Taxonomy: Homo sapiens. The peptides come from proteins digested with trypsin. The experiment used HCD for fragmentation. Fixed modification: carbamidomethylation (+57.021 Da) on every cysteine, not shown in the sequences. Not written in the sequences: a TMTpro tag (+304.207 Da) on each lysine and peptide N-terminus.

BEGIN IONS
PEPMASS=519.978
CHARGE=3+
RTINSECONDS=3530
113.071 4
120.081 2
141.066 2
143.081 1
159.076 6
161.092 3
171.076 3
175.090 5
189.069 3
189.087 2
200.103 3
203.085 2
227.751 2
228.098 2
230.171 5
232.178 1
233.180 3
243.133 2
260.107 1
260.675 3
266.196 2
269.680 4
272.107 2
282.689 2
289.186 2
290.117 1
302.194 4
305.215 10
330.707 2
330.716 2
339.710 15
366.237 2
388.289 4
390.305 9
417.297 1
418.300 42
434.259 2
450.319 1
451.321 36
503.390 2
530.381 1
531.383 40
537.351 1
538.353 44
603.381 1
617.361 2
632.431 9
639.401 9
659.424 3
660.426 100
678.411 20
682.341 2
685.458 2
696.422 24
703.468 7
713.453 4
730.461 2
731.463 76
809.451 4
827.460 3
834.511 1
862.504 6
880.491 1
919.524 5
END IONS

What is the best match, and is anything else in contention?
#1 LLEAMGTSK | 0.99

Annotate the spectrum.
141.066 int GT-18; 159.076 int GT; 161.092 int TS-28; 171.076 int TS-18; 175.090 int AM-28; 189.069 int MG; 189.087 int TS; 203.085 int AM; 243.133 int LE; 260.107 int AMG; 260.675 y2-18(2+); 269.680 y2(2+); 272.107 int MGT-18; 290.117 int MGT; 305.215 tag ion; 339.710 y4-18(2+); 390.305 a1; 418.300 b1; 451.321 y1; 503.390 a2; 531.383 b2; 538.353 y2; 632.431 a3; 639.401 y3; 660.426 b3; 678.411 y4-18; 696.422 y4; 703.468 a4; 713.453 b4-18; 731.463 b4; 809.451 y5-18; 827.460 y5; 834.511 a5; 862.504 b5; 880.491 y6-18; 919.524 b6

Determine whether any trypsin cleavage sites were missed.
The peptide contains none.

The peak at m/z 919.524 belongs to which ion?
The ion b6 gives the peak at m/z 919.524; it corresponds to the first 6 residues (LLEAMG), charge 1+.

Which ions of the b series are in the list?
b1, b2, b3, b4, b5 and b6.

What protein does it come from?
Protein FAM32A (FAM32A, Q9Y421), residues 37 to 45.